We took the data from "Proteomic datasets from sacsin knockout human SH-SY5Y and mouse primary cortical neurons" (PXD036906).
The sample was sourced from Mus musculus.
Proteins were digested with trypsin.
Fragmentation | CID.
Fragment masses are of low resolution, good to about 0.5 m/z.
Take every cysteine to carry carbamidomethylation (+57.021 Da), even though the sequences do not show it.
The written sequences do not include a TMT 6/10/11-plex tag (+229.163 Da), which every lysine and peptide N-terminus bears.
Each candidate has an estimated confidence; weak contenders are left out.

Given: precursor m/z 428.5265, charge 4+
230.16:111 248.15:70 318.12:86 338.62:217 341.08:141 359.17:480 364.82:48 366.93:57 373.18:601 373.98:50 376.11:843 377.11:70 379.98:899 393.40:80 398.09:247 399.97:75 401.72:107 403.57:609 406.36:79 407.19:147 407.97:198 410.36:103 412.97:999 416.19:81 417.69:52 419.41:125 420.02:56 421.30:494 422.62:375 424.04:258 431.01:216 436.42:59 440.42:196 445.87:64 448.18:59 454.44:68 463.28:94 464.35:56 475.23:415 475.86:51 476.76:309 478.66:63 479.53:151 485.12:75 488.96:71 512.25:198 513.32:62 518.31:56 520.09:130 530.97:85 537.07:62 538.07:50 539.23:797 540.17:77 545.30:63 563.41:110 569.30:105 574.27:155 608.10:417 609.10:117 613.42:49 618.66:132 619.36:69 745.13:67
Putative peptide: KLDHANVVK
Confidence in the match: 95%
Molecular formula: C69[13C]12H138N17[15N]3O19 | Precursor mass error: +0.5 ppm | Explained intensity: 35% | Bonds covered: 5 of 8 | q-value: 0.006 | Source protein: Inhibitor of nuclear factor kappa-B kinase subunit alpha (Chuk, Q60680) | Precursor neutral mass: 1710.077 Da
Annotated peaks:
230.16 111 none
248.15 70 none
318.12 86 none
338.62 217 none
341.08 141 none
359.17 480 none
364.82 48 none
366.93 57 none
373.18 601 none
373.98 50 none
376.11 843 y1
377.11 70 y1 M+1
379.98 899 y5^2 or b6^3
393.40 80 none
398.09 247 none
399.97 75 none
401.72 107 none
403.57 609 none
406.36 79 none
407.19 147 none
407.97 198 none
410.36 103 none
412.97 999 b7^3
416.19 81 none
417.69 52 none
419.41 125 none
420.02 56 none
421.30 494 none
422.62 375 none
424.04 258 p-H2O^4
431.01 216 none
436.42 59 none
440.42 196 none
445.87 64 none
448.18 59 none
454.44 68 none
463.28 94 none
464.35 56 none
475.23 415 y2
475.86 51 none
476.76 309 b4^2
478.66 63 none
479.53 151 none
485.12 75 none
488.96 71 none
512.25 198 b5^2
513.32 62 none
518.31 56 none
520.09 130 none
530.97 85 none
537.07 62 none
538.07 50 none
539.23 797 none
540.17 77 none
545.30 63 none
563.41 110 none
569.30 105 b6^2
574.27 155 y3
608.10 417 none
609.10 117 none
613.42 49 none
618.66 132 b7^2
619.36 69 none
745.13 67 none